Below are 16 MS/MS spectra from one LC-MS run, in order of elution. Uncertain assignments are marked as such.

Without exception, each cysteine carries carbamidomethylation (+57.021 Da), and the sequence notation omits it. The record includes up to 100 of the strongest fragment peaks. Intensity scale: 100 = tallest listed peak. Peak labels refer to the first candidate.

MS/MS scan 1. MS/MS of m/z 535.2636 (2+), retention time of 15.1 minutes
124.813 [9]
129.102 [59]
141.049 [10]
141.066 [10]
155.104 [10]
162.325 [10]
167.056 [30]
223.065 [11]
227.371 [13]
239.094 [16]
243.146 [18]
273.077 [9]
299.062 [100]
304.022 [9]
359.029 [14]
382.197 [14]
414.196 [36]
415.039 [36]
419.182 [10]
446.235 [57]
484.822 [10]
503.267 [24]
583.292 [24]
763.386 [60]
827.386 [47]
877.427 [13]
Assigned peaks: 446.24 = y4; 583.29 = y5; 827.39 = y7; 414.20 = y7++; 243.15 = b2; 763.39 = y7-CH4SO; 382.20 = y7-CH4SO++; 877.43 = y8-CH4SO; 503.27 = precursor-CH4SO++
ID: KNPM[+15.9949]HPSSR
Est. probability: 0.90
Competing matches: -
Error: -0.8 ppm
Protein: GPI ethanolamine phosphate transferase 2, catalytic subunit (PIGG, Q5H8A4)
Location: 538-546
Taxon: Homo sapiens
Stretches of unproven order: K1-N2, P3-M4, P6-R9

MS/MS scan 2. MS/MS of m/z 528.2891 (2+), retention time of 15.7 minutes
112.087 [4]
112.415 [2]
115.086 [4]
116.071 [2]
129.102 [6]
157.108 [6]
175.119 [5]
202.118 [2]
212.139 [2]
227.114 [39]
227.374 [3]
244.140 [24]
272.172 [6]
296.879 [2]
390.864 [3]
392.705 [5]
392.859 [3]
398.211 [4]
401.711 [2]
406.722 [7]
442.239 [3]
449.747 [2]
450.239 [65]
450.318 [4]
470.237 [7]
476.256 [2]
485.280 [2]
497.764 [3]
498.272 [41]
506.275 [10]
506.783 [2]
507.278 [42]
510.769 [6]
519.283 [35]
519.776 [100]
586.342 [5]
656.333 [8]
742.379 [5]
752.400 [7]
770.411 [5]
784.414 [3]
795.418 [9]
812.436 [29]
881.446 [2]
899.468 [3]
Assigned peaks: 175.12 = y1; 272.17 = y2; 586.34 = y5; 812.44 = y7; 406.72 = y7++; 244.14 = b2; 470.24 = b4; 784.41 = b7; 392.71 = b7++; 157.11 = y1-H2O; 795.42 = y7-NH3; 398.21 = y7-NH3++; 476.26 = y8-NH3++; 227.11 = b2-NH3; 442.24 = a4; 519.28 = precursor-H2O++; 519.78 = precursor-NH3++; 112.09 = immonium R-NH3
ID: SRPETGRPR
Est. probability: 0.60
Competing matches: -

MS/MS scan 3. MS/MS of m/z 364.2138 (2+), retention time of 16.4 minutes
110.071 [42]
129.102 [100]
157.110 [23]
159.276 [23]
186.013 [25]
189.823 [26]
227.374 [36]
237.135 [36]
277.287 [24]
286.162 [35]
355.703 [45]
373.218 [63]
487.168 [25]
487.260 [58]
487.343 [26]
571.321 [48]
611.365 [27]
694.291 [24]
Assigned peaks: 571.32 = y6; 286.16 = y6++; 129.10 = y1-H2O; 237.14 = b2-NH3; 355.70 = precursor-NH3++
ID: RPGQAAK
Est. probability: 0.60
Competing matches: -

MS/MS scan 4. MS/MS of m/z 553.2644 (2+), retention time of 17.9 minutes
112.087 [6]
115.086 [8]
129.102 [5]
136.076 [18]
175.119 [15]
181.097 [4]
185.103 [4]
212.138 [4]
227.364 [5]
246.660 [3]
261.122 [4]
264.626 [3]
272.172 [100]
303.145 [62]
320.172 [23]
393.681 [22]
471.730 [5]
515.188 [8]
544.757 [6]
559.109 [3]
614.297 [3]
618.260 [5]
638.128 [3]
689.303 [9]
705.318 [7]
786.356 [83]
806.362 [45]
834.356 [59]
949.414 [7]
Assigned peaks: 175.12 = y1; 272.17 = y2; 618.26 = y5; 689.30 = y6; 786.36 = y7; 393.68 = y7++; 471.73 = y8++; 320.17 = b2; 705.32 = b6; 834.36 = b7; 303.15 = b2-NH3; 806.36 = a7; 515.19 = internal-PAGCE; 112.09 = immonium R-NH3; 136.08 = immonium Y
ID: YRPAGCEPR
Est. probability: 0.99
Competing matches: -
Error: +0.7 ppm
Protein: Beta-1,4-galactosyltransferase 3 (B4GALT3, O60512)
Location: 114-122
Taxon: Homo sapiens
Stretches of unproven order: G5-C6

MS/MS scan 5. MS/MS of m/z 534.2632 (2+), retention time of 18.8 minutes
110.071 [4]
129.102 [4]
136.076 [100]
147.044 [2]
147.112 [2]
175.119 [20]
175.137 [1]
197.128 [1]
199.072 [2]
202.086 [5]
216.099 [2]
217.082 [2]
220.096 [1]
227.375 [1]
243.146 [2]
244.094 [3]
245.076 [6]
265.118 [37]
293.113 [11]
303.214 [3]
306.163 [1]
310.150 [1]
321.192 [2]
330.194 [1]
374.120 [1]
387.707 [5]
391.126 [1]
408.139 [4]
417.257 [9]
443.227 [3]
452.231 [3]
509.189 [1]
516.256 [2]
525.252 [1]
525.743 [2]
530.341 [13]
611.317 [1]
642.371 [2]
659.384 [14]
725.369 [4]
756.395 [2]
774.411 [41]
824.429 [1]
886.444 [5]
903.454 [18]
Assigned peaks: 175.12 = y1; 303.21 = y2; 417.26 = y3; 530.34 = y4; 659.38 = y5; 330.19 = y5++; 774.41 = y6; 387.71 = y6++; 903.45 = y7; 452.23 = y7++; 293.11 = b2; 408.14 = b3; 321.19 = y5-H2O++; 756.40 = y6-H2O; 443.23 = y7-H2O++; 265.12 = a2; 525.25 = precursor-NH3++; 217.08 = internal-ED-CO; 243.15 = internal-NK; 245.08 = internal-ED; 374.12 = internal-EDE; 136.08 = immonium Y
ID: YEDEINKR via the M+1 peak
Est. probability: 0.90
Competing matches: -
Stretches of unproven order: none

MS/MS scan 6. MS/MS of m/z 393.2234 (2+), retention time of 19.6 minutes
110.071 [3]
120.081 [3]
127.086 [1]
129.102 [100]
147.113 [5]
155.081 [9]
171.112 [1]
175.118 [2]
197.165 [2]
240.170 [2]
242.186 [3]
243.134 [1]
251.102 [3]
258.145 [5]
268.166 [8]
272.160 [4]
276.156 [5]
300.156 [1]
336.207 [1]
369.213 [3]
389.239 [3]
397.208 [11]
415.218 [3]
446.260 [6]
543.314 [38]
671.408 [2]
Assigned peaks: 147.11 = y1; 276.16 = y2; 389.24 = y3; 171.11 = b2; 268.17 = b3; 397.21 = b4; 129.10 = y1-H2O; 258.15 = y2-H2O; 240.17 = a3; 369.21 = a4
ID: GLPELEK
Est. probability: 0.80
Competing matches: IEGIPEK, 0.15

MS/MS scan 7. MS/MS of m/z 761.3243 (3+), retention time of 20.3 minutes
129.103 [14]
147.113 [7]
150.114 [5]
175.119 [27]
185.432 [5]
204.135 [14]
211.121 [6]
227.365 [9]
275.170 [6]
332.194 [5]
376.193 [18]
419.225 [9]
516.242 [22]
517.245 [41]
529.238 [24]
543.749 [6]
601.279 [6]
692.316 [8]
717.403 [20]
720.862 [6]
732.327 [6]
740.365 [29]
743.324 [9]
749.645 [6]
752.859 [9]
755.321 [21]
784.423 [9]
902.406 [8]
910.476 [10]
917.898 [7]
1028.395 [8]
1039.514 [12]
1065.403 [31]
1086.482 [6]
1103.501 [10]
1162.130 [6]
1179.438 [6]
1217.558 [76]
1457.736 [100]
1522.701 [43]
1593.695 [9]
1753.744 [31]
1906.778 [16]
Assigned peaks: 175.12 = y1; 376.19 = y3; 1103.50 = y11; 1217.56 = y13; 1593.70 = y17; 1753.74 = y18; 529.24 = b5; 1065.40 = b10; 1179.44 = b12; 1906.78 = b20; 902.41 = y9-NH3; 1086.48 = y11-NH3; 543.75 = y11-NH3++; 211.12 = b2-NH3; 755.32 = precursor-H2O+++
ID: AREGDCGFGDGGPSGASGRDNSR
Est. probability: 0.90
Competing matches: -
Error: -0.7 ppm
Protein: Carboxypeptidase D (CPD, O75976)
Location: 190-212
Taxon: Homo sapiens
Stretches of unproven order: A1-D5, G7-D10, P13-D20, N21-S22

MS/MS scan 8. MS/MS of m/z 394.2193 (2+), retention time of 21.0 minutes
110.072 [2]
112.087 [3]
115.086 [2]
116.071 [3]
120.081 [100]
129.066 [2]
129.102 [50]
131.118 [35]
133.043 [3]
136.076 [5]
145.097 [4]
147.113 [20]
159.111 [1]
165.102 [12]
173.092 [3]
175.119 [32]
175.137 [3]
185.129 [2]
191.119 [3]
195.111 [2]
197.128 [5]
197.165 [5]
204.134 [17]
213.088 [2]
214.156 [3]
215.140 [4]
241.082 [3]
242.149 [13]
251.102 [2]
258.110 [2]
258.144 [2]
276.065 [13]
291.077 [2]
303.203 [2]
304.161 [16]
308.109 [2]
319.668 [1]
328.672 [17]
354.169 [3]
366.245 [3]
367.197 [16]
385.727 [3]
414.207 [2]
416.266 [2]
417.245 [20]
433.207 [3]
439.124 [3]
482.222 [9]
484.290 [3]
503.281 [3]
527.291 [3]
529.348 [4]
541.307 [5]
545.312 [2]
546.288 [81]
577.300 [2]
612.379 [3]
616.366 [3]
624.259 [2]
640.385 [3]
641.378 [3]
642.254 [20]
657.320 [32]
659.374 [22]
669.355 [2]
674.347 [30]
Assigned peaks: 175.12 = y1; 304.16 = y2; 417.25 = y3; 546.29 = y4; 659.37 = y5; 129.07 = b2; 242.15 = b3; 214.16 = a3; 112.09 = immonium R-NH3
ID: AGIELER
Est. probability: 0.90
Competing matches: -
Error: +0.6 ppm
Stretches of unproven order: A1-G2

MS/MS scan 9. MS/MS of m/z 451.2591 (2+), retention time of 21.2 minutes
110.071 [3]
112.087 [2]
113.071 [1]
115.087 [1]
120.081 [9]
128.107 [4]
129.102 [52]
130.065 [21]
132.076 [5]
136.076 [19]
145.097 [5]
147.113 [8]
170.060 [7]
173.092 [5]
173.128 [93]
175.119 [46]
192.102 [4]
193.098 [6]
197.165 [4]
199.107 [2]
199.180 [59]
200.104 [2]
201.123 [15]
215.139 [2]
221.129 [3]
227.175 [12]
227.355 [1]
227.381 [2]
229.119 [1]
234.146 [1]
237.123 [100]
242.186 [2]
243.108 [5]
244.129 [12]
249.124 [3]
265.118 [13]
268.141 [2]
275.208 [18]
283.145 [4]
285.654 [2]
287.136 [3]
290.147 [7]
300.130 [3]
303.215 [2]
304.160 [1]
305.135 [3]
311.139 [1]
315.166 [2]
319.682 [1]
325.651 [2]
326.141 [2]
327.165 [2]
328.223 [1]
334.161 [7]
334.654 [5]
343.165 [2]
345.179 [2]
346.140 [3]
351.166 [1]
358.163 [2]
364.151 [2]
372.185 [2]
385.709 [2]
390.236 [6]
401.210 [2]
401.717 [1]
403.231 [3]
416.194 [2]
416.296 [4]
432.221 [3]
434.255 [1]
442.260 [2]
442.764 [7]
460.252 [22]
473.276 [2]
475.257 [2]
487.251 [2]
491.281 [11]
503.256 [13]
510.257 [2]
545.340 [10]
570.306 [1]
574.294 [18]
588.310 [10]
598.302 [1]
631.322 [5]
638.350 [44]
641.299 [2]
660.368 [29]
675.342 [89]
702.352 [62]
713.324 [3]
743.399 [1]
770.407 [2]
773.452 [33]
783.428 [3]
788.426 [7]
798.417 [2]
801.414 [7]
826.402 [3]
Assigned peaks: 175.12 = y1; 304.16 = y2; 432.22 = y3; 503.26 = y4; 574.29 = y5; 675.34 = y6; 788.43 = y7; 227.18 = b2; 328.22 = b3; 287.14 = y2-NH3; 385.71 = y7-H2O++; 199.18 = a2; 244.13 = internal-TAA; 372.19 = internal-TAAQ; 112.09 = immonium R-NH3
ID: LITAAQER
Est. probability: 0.99
Competing matches: -
Error: +0.8 ppm
Protein: Vacuolar fusion protein MON1 homolog B (MON1B, Q7L1V2)
Location: 284-291
Taxon: Homo sapiens
Stretches of unproven order: none
Likely interfering peptide: TYFTDKK (2+), giving 147.11 = y1; 265.12 = b2; 275.21 = y2; 390.24 = y3; 491.28 = y4; 638.35 = y5; 801.41 = y6

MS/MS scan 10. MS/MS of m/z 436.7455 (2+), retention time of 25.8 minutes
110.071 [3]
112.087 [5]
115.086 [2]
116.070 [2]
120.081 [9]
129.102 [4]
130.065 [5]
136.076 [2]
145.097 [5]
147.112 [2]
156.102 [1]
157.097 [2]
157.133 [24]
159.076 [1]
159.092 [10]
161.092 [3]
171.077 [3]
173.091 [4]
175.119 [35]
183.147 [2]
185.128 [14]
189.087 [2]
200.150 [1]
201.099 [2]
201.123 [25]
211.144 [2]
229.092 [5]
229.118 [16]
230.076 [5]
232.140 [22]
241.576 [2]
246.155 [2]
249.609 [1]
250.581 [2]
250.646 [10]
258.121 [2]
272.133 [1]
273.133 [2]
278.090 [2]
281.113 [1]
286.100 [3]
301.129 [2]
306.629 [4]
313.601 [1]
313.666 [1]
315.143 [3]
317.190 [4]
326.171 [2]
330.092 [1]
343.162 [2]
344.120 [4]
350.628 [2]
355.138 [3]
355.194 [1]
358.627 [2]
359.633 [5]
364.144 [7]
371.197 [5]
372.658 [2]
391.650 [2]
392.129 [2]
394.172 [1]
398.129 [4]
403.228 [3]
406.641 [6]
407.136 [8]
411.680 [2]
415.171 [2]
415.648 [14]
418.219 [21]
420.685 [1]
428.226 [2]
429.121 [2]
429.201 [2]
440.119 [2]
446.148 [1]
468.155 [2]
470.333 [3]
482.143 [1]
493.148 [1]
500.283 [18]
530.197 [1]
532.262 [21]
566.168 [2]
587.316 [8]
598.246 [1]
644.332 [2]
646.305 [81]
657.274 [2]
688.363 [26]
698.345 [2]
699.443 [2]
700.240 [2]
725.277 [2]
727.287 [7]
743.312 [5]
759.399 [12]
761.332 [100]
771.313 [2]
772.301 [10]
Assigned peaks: 175.12 = y1; 403.23 = y3; 500.28 = y4; 250.65 = y4++; 587.32 = y5; 688.36 = y6; 759.40 = y7; 185.13 = b2; 272.13 = y2-H2O; 371.20 = y7-H2O++; 355.19 = b4-H2O; 157.13 = a2; 326.17 = internal-PLD; 112.09 = immonium R-NH3
ID: LATSPLDR
Est. probability: 0.99
Competing matches: -
Error: +0.1 ppm
Protein: Sodium-dependent glucose transporter 1 (MFSD4B, Q5TF39)
Location: 407-414
Taxon: Homo sapiens
Stretches of unproven order: L6-D7
Likely interfering peptide: LDNNWGR (2+), giving 229.12 = b2; 232.14 = y2; 343.16 = b3; 418.22 = y3; 532.26 = y4; 646.31 = y5; 761.33 = y6

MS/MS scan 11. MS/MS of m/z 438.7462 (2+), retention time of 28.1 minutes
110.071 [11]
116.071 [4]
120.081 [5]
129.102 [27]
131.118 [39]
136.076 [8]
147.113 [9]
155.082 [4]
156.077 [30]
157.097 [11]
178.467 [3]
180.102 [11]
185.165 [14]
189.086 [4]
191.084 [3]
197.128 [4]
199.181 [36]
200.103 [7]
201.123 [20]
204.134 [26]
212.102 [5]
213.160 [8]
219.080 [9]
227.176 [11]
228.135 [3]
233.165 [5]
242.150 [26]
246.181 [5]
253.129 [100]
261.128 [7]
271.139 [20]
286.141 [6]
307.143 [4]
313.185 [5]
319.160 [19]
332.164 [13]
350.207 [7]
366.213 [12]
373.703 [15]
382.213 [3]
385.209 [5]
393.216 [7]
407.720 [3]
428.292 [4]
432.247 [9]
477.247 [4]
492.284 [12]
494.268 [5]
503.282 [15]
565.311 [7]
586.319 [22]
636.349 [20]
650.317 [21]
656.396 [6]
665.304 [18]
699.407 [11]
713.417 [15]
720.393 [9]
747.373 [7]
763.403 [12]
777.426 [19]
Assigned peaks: 147.11 = y1; 246.18 = y2; 393.22 = y3; 492.28 = y4; 720.39 = y6; 777.43 = y7; 157.10 = b2; 385.21 = b4; 656.40 = y6-CH4SO; 713.42 = y7-CH4SO; 129.10 = a2
ID: VGDIVM[+15.9949]VK
Est. probability: 0.90
Competing matches: -
Error: -0.9 ppm
Protein: Phospholipid-transporting ATPase IH (ATP11A, P98196)
Location: 148-155
Taxon: Homo sapiens
Stretches of unproven order: D3-I4

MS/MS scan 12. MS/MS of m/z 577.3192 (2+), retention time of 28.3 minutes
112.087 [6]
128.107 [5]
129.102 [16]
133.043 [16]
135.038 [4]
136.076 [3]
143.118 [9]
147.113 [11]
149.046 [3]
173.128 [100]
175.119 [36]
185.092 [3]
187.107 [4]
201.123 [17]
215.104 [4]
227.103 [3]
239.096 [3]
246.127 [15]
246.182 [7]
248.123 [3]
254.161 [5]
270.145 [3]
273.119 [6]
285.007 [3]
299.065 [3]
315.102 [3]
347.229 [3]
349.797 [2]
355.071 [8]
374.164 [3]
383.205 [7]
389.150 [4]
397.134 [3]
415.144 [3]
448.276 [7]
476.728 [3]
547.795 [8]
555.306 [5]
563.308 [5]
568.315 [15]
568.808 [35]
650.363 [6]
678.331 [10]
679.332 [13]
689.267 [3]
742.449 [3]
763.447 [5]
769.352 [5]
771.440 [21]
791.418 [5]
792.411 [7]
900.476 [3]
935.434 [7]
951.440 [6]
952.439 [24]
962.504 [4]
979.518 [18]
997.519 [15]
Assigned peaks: 175.12 = y1; 771.44 = y7; 900.48 = y8; 997.52 = y9; 254.16 = b2; 383.21 = b3; 650.36 = b6; 763.45 = b7; 979.52 = b9; 273.12 = y2-NH3; 374.16 = y3-NH3; 962.50 = b9-NH3; 568.32 = precursor-H2O++; 568.81 = precursor-NH3++; 112.09 = immonium R-NH3
ID: RPEPGILTDR
Est. probability: 0.99
Competing matches: -
Error: -1.1 ppm
Protein: Lysosomal membrane ascorbate-dependent ferrireductase CYB561A3 (CYB561A3, Q8NBI2)
Location: 225-234
Taxon: Homo sapiens
Stretches of unproven order: P4-I6, T8-D9

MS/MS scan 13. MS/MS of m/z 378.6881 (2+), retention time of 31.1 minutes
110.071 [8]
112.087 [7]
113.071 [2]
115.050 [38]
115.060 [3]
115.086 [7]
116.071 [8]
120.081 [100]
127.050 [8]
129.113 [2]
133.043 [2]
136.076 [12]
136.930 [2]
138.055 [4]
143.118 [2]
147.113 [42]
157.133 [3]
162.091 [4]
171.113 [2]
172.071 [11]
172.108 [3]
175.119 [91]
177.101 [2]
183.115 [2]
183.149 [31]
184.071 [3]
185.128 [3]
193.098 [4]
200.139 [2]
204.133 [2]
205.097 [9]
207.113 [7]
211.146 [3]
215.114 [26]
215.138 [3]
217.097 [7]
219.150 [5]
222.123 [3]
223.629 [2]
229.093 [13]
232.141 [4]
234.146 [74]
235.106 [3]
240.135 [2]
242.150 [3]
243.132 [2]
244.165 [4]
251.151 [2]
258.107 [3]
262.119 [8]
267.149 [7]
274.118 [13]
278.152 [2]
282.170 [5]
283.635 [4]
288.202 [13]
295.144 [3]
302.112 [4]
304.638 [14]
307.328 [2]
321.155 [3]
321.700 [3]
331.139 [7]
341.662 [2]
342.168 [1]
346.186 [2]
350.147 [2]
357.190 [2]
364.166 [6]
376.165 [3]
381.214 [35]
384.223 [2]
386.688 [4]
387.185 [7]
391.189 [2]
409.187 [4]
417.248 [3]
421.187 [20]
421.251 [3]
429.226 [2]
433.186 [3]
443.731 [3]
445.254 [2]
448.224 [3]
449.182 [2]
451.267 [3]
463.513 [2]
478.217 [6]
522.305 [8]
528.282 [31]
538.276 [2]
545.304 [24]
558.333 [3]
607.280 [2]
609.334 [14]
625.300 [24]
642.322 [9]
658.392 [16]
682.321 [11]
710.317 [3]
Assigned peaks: 147.11 = y1; 234.15 = y2; 381.21 = y3; 528.28 = y4; 642.32 = y5; 115.05 = b2; 229.09 = b3; 376.17 = b4; 625.30 = y5-NH3; 682.32 = y6-NH3; 341.66 = y6-NH3++; 172.07 = internal-GN; 207.11 = internal-FS-CO; 217.10 = internal-FS-H2O; 235.11 = internal-FS; 262.12 = internal-NF; 267.15 = internal-FF-CO; 295.14 = internal-FF; 409.19 = internal-NFF; 120.08 = immonium F
ID: GGNFFSK
Est. probability: 0.99
Competing matches: -
Error: +1.9 ppm
Protein: Two pore channel protein 1 (TPCN1, Q9ULQ1)
Location: 467-473
Taxon: Homo sapiens
Stretches of unproven order: none

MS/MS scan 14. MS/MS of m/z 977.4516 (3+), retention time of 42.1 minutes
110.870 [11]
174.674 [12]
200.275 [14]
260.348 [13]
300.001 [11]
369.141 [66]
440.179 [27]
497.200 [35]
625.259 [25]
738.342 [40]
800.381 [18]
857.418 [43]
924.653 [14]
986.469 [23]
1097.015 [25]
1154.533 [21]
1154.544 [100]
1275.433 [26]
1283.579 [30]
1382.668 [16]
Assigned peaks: 800.38 = y8; 857.42 = y9; 986.47 = y10; 1154.54 = y12; 1283.58 = y13; 1382.67 = y14; 1097.02 = y23++; 369.14 = b3; 440.18 = b4; 497.20 = b5; 625.26 = b6; 738.34 = b7
ID: [-17.0265]-QEQAGQLPTGGGPSQEVEPAEGPEEAAAGR
Est. probability: 0.90
Competing matches: -
Error: +0.1 ppm
Protein: Piezo-type mechanosensitive ion channel component 1 (PIEZO1, Q92508)
Location: 1471-1500
Taxon: Homo sapiens
Stretches of unproven order: Q1-Q3, P8-E16, P19-A20, P23-R30

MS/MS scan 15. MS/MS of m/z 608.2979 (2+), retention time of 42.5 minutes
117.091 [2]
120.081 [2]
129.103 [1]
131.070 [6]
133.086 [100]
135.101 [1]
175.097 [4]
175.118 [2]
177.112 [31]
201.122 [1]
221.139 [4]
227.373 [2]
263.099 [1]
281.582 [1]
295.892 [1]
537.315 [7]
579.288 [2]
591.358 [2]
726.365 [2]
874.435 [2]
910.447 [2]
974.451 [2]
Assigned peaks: 175.12 = y1; 579.29 = y5; 726.37 = y6; 974.45 = y8; 910.45 = b9; 120.08 = immonium F
ID: AAVTM[+15.9949]FSSVMR
Est. probability: 0.90
Competing matches: -
Error: +2.0 ppm
Protein: 17-beta-hydroxysteroid dehydrogenase type 2 (HSD17B2, P37059)
Location: 237-247
Taxon: Homo sapiens
Stretches of unproven order: A1-V3, T4-M5, S7-V9

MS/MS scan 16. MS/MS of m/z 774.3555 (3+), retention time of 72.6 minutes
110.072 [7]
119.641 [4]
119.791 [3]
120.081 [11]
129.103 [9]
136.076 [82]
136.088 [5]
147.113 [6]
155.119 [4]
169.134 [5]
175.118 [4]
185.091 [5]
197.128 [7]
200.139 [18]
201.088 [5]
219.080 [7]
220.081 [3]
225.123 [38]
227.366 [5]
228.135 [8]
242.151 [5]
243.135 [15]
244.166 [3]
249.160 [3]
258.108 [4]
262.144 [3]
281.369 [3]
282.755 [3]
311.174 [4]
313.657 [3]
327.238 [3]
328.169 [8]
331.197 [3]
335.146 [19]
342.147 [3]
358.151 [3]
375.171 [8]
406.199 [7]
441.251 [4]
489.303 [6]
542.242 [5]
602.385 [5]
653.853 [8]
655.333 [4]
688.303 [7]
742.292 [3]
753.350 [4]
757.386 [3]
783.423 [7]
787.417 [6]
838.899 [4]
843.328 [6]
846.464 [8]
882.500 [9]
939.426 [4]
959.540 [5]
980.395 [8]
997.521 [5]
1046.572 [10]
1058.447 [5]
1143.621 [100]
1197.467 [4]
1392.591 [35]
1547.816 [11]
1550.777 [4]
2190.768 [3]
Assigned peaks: 175.12 = y1; 335.15 = y2; 742.29 = y5; 843.33 = y6; 980.40 = y7; 1392.59 = y11; 753.35 = y12++; 228.14 = b2; 375.17 = b3; 311.17 = b3-CH4SO; 200.14 = a2; 242.15 = internal-ALG; 110.07 = immonium H; 136.08 = immonium Y
ID: NLM[+15.9949]AEALGIPVTDHTYEDCR
Est. probability: 0.90
Competing matches: -
Error: -0.7 ppm
Protein: Lysophosphatidylcholine acyltransferase 2 (LPCAT2, Q7L5N7)
Location: 308-327
Taxon: Homo sapiens
Stretches of unproven order: N1-L2, A4-G8, P10-D13, Y16-D18

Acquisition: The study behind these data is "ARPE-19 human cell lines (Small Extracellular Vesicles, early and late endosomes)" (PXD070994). Species of origin: Homo sapiens. Sample conditions: strain: ARPE-19; material: late endosomes; genotype: wild type. Digestion: trypsin. Which instrument? Q Exactive HF.